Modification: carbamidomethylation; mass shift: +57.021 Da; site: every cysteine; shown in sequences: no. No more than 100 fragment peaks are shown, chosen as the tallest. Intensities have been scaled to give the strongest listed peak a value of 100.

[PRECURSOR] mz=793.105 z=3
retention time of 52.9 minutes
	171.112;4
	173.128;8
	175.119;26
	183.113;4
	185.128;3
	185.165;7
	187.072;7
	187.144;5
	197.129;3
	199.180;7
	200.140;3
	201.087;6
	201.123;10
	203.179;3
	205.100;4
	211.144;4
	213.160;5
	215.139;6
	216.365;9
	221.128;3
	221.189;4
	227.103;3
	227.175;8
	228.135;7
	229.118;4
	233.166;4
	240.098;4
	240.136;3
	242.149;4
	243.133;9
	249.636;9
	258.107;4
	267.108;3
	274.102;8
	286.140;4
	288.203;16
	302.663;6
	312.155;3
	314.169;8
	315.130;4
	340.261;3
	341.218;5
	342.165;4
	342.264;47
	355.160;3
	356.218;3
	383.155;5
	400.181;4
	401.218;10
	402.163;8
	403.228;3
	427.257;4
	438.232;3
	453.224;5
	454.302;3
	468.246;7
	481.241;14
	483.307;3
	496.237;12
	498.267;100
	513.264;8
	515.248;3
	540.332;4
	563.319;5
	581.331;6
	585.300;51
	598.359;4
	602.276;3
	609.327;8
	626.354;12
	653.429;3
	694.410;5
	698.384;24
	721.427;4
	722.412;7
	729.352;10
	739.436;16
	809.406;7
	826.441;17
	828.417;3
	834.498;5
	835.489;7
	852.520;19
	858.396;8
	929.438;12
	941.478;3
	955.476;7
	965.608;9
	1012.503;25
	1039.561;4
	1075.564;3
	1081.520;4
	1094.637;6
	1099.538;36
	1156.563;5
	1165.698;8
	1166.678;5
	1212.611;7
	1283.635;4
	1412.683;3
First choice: N(+0.98)GLNLLLLLEAISGEQLSPPER
Est. probability: 80%
Interpreted peaks: 171.112 GL internal, 173.128 IS-CO internal, 175.119 y1, 183.113 IS-H2O internal, 185.128 AI internal, 187.072 GE internal, 199.180 LL-CO internal, 200.140 LN-CO internal, 201.087 EA internal, 201.123 IS internal, 215.139 LE-CO internal, 227.103 PE internal, 227.175 LL internal, 228.135 LN internal, 240.098 EQ-H2O internal, 242.149 QL internal, 243.133 LE internal, 249.636 y4(2+), 258.107 EQ internal, 274.102 SGE internal, 286.140 b3, 314.169 LEA internal, 315.130 GEQ internal, 340.261 LLL internal, 341.218 LNL internal, 356.218 LLE internal, 383.155 b4-NH3, 400.181 b4, 401.218 y3, 402.163 SGEQ internal, 427.257 LLEA internal, 454.302 LNLL internal, 481.241 y4-NH3, 496.237 b5-NH3, 498.267 y4, 513.264 b5, 585.300 y5, 598.359 a6, 609.327 b6-NH3, 626.354 b6, 698.384 y6, 721.427 b7-H2O, 722.412 b7-NH3, 739.436 b7, 809.406 y7-NH3, 826.441 y7, 834.498 b8-H2O, 835.489 b8-NH3, 852.520 b8, 955.476 y8, 965.608 b9, 1012.503 y9, 1081.520 y10-H2O, 1094.637 b10, 1099.538 y10, 1165.698 b11, 1212.611 y11, 1283.635 y12, 1412.683 y13

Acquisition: The analysed material came from Echinococcus multilocularis. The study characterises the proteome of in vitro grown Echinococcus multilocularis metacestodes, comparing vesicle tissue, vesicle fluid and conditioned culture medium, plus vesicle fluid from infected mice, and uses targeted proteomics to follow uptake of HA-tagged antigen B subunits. Vesicle tissue lysed in 8 M urea, reduced, alkylated, short SDS-PAGE, lane cut into five slices, in-gel trypsin digestion; nanoLC C18 40-min gradient on Q Exactive, data-dependent top-10 label-free acquisition. Sample conditions: material: metacestode vesicle tissue; method: nanoLC C18, Q Exactive, data-dependent label-free. Proteolysis: trypsin. Fragmentation by HCD.